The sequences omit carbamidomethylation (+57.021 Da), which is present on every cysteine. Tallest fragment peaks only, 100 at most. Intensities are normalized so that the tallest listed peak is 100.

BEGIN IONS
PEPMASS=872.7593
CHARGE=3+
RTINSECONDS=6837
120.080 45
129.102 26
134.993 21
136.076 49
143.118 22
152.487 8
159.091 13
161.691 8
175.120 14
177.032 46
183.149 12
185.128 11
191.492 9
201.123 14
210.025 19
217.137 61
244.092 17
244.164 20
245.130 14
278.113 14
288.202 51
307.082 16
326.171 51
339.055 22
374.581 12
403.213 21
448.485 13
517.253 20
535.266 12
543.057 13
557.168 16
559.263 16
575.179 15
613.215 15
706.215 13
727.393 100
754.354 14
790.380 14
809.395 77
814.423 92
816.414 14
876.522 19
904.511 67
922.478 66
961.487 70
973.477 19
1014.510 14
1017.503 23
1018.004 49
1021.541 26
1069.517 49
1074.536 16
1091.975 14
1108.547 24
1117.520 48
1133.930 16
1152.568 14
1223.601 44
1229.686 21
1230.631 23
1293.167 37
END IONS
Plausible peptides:
1) GLPYRATENDIYNFFSPLNPMR selected as M+1: weak, 60%
2) GLPYRATENDIYN(deam)FFSPLNPMR: very weak, 30%
The extra dalton could be deamidation or an isotope peak.
Source protein: Heterogeneous nuclear ribonucleoprotein H2 (HNRNPH2, P55795)
Fragment matches, assuming the first:
- 120.080: immonium F
- 136.076: immonium Y
- 143.118: a2
- 175.120: y1
- 403.213: y3
- 517.253: y4
- 559.263: b10(2+)
- 727.393: y6
- 754.354: b13(2+)
- 814.423: y7
- 961.487: y8
- 1108.547: y9
- 1117.520: b10
- 1230.631: b11

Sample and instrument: Organism: Homo sapiens. The study asks whether the miRNA silencing factor GW182 from the cnidarian Nematostella works like its bilaterian counterparts. Fragments and mutants of Nematostella GW182 were used as baits for affinity purification from human HEK293 cells, with GST as the control, in two replicate series, to identify interaction partners such as CCR4-NOT and Argonaute. Sample details: strain: HEK293; material: cells; method: affinity purification LC-MS/MS, Q Exactive; treatment: Nematostella GW182 full-length bait. The peptides come from proteins digested with trypsin. Precursor fragmentation: HCD.